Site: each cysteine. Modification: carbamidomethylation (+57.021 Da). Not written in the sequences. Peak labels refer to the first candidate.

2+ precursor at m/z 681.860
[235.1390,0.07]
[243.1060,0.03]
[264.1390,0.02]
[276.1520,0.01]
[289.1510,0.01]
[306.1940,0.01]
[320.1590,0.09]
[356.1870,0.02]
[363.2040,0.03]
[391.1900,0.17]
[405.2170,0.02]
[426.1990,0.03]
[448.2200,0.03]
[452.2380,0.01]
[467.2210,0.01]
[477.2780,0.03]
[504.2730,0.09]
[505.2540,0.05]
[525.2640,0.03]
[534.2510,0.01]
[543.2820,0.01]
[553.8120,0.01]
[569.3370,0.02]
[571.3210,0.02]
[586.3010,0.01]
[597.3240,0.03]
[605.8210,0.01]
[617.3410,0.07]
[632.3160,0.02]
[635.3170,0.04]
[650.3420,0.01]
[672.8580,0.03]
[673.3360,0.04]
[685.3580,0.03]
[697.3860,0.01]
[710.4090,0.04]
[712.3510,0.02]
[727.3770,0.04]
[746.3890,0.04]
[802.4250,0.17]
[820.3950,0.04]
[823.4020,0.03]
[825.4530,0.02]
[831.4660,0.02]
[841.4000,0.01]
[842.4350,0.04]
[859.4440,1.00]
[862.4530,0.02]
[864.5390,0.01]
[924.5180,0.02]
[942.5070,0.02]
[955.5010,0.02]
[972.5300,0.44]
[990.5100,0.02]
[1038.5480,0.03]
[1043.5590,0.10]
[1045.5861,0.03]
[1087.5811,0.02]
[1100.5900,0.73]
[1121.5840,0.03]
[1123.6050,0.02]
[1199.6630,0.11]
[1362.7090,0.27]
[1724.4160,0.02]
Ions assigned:
| m/z | ion |
|---|---|
| 276.1520 | y2 +EK |
| 617.3410 | y5 +LID |
| 802.4250 | y7 +GQ |
| 859.4440 | y8 +G |
| 972.5300 | y9 +I |
| 1043.5590 | y10 +A |
| 1100.5900 | y11 +G |
| 1199.6630 | y12 +V |
| 320.1590 | b3 +YVG |
| 391.1900 | b4 +A |
| 504.2730 | b5 +I |
| 746.3890 | b8 +GGQ |
| 1087.5811 | b11 +LID |
| 955.5010 | y9-NH3 |
| 543.2820 | b6-H2O |
| 842.4350 | b9-NH3 |
| 235.1390 | a2 |
| 672.8580 | prec-H2O^2 |
| 673.3360 | prec-NH3^2 |
| 1362.7090 | prec |
| 243.1060 | GGQ internal |
Candidate sequences:
  YVGAIGGQLIDEK: secure
PTMs: none
Calculated mass: 1361.7191 Da
Species: Periconia digitata
Observed mass: 1361.705 Da
Peptide ends: one end was not made by the enzyme
Residues whose order the peaks leave open: G7-Q8, L9-D11, E12-K13

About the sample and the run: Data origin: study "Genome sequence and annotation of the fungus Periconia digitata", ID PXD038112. Taxon: Periconia digitata. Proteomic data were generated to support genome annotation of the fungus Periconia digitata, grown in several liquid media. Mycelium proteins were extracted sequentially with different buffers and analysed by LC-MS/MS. Recorded for this sample: strain: Y3 (CNCM I-4278); material: mycelium. The sample was digested using trypsin. Spectra were acquired on timsTOF Pro.